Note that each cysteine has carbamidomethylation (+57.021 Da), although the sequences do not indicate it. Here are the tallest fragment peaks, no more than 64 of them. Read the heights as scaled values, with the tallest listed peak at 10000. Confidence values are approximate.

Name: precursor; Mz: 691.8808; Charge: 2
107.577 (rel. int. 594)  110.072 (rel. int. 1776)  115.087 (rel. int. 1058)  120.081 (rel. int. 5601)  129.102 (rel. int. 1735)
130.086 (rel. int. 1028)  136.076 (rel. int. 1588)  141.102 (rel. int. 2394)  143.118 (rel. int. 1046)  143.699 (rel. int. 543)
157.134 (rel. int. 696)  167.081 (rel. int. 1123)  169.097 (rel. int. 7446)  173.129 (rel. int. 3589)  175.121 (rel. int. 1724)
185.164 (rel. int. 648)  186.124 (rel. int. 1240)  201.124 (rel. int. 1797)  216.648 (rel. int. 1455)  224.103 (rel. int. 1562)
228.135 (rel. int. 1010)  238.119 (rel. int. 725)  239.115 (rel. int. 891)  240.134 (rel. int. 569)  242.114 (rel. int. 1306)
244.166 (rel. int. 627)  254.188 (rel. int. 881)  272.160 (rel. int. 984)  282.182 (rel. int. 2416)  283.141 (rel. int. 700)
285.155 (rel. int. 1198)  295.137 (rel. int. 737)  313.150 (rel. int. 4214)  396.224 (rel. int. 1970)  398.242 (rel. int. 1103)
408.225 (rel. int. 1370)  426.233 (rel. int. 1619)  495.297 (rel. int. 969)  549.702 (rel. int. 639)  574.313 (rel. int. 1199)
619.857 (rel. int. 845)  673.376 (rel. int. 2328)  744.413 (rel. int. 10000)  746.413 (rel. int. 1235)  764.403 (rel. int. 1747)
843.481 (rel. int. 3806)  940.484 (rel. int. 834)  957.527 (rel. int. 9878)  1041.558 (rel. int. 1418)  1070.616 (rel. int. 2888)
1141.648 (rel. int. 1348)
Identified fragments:
- y1 +R, 175.121
- y4 +H[+15.9949]VF, 574.313
- y5 +V, 673.376
- y6 +A, 744.413
- y7 +V, 843.481
- y8 +N, 957.527
- y9 +I, 1070.616
- y10 +A, 1141.648
- y11++ +P, 619.857
- b3 +GSP, 242.114
- b4 +A, 313.150
- b5 +I, 426.233
- y8-NH3, 940.484
- b3-H2O, 224.103
- b4-H2O, 295.137
- b5-H2O, 408.225
- a4, 285.155
- a5, 398.242
- int(PA-CO), 141.102
- int(PA), 169.097
- int(IN), 228.135
- int(PAI), 282.182
- int(PAIN), 396.224
- H immonium, 110.072
- F immonium, 120.081
Proposed sequence: GSPAINVAVH[+15.9949]VFR
Reliability: 70%
Competing matches: other [30%]

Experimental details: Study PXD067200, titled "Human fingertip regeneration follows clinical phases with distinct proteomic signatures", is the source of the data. Taxonomy: Homo sapiens. Sample conditions: material: wound fluid; clinical group: fingertip amputation wound; treatment: silicone finger cap. The proteins had been digested by trypsin. The instrument used was Q Exactive HF.